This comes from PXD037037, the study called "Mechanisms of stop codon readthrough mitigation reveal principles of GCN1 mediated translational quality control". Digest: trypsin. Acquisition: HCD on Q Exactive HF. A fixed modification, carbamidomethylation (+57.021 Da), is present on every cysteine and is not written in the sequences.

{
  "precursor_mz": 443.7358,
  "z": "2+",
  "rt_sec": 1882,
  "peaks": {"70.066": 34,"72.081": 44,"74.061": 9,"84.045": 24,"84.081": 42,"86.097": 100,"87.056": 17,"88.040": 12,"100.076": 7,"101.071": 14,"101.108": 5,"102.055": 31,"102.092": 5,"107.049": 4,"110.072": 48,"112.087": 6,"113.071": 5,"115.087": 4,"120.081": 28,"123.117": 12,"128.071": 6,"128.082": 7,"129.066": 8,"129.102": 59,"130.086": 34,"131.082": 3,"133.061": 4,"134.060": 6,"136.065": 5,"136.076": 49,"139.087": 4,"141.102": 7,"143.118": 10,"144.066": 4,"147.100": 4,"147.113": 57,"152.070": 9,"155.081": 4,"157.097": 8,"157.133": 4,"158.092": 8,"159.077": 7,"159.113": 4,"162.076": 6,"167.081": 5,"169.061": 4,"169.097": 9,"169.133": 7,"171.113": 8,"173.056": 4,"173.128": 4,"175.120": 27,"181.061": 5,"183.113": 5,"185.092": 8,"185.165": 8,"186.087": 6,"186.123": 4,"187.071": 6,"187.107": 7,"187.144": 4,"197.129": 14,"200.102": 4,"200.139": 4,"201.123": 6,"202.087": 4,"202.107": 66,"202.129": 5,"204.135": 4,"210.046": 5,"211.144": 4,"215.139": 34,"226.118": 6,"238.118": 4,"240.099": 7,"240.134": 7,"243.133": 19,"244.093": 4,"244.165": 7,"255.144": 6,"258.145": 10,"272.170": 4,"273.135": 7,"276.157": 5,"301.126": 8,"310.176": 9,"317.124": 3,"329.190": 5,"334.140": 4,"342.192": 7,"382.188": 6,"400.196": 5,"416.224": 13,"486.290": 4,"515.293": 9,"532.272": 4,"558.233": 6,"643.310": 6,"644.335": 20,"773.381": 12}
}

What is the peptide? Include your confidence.
LEEVSGPR
Certainty: 99%
Other candidates: none close

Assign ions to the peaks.
* 86.097 = imm. L/I
* 72.081 = imm. V
* 215.139 = a2
* 70.066 = imm. P
* 102.055 = imm. E
* 175.120 = y1
* 84.045 = imm. E-H2O
* 644.335 = y6
* 243.133 = b2
* 416.224 = y4
* 773.381 = y7
* 515.293 = y5
* 158.092 = y1-NH3
* 255.144 = y2-NH3
* 112.087 = imm. R-NH3
* 329.190 = y3
* 200.102 = y4-NH3²⁺
* 272.170 = y2

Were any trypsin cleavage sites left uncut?
No, none.